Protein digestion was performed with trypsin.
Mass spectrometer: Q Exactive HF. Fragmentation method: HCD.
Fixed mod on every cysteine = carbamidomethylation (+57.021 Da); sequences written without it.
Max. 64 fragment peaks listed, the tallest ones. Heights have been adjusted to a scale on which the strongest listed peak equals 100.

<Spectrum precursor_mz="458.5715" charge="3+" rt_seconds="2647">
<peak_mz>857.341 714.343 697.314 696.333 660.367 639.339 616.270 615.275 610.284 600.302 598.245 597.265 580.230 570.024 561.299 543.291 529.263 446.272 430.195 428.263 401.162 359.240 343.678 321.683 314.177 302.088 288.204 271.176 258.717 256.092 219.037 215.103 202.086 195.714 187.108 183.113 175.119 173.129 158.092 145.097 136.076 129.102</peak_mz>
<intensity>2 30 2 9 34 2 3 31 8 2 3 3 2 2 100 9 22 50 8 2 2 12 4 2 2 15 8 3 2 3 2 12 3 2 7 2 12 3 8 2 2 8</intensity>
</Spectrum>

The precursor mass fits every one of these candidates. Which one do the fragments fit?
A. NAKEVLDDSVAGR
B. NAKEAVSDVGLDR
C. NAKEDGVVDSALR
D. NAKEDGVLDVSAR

Which one? C, NAKEDGVVDSALR. Matched b and y ions by option: 3 for A, 3 for B, 9 for C and 6 for D.

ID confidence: 99%
Annotated peaks:
- 561.299: y5
- 446.272: y4
- 660.367: y6
- 615.275: b6
- 714.343: b7
- 175.119: y1
- 215.103: int(VD)
- 359.240: y3
- 696.333: b7-H2O
- 543.291: y5-H2O
- 430.195: int(KEDG)
- 158.092: a2
- 288.204: y2
- 187.108: int(VD-CO)
- 598.245: b6-NH3
- 271.176: y2-NH3
- 597.265: b6-H2O
- 697.314: b7-NH3
- 600.302: b12++
- 321.683: y6-H2O++
- 428.263: y4-H2O